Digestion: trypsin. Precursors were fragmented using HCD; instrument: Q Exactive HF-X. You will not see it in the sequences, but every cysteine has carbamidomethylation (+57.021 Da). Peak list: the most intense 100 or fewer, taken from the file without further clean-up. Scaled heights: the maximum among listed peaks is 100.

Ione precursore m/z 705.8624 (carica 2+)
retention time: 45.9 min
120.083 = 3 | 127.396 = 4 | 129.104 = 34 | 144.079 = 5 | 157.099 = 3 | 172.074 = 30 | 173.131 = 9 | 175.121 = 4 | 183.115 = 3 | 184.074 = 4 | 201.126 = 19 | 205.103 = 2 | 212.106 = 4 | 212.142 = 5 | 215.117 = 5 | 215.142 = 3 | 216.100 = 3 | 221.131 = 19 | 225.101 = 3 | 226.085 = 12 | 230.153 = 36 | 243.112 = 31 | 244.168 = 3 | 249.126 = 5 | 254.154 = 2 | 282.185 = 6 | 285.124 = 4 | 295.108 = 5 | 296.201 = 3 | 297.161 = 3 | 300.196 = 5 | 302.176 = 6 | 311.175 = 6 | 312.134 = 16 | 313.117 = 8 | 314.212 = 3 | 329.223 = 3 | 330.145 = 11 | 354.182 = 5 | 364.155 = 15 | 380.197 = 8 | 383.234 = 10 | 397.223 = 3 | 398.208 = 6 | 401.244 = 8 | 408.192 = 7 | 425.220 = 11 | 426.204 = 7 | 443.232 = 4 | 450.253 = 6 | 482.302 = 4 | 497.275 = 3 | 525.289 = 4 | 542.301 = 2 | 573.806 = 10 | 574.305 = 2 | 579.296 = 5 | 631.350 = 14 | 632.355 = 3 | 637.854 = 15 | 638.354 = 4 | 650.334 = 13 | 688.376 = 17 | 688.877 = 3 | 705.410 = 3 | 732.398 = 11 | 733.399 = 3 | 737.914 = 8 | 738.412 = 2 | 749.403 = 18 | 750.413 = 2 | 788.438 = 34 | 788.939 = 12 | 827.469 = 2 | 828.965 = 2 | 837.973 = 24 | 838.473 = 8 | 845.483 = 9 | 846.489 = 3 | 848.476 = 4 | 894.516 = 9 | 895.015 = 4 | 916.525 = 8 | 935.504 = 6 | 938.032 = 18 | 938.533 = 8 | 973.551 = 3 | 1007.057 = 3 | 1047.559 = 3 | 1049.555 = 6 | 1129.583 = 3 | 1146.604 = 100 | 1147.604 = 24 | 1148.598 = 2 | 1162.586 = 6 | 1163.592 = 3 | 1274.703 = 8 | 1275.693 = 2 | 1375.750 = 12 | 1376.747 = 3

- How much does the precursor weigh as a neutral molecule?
  Using (m/z − 1.00728) × 2, the mass is 1409.710 Da.

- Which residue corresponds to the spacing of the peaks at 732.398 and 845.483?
  Subtraction gives 113.085, which matches the residue mass of leucine or isoleucine (L/I) (113.084).

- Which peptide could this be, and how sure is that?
  * TFDMALTPNTATK: 0.99

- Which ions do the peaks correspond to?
  imm F = 120.083 | y1-H2O = 129.104 | a2 = 221.131 | y2-H2O = 230.153 | b2 = 249.126 | y3-NH3 = 302.176 | b3 = 364.155 | y9-NH3++ = 450.253 | y6 = 631.350 | y6 isotope = 632.355 | y7 = 732.398 | y7 isotope = 733.399 | y8-H2O = 827.469 | y8 = 845.483 | y8 isotope = 846.489 | y9 = 916.525 | y10 = 1047.559 | y11 = 1162.586 | y11 isotope = 1163.592
Looks chimeric with: NGASLVTVTKPNSVVAEQFR, charge 3, m/z 706.39; its peaks: b2 = 172.074 | y1 = 175.121 | b3 = 243.112 | b4 = 330.145 | b5 = 443.232 | b6 = 542.301 | y4 = 579.296 | y5 = 650.334 | y6 = 749.403 | y7 = 848.476 | y8 = 935.504 | y9 = 1049.555 | y10 = 1146.604 | y11 = 1274.703 | y12 = 1375.750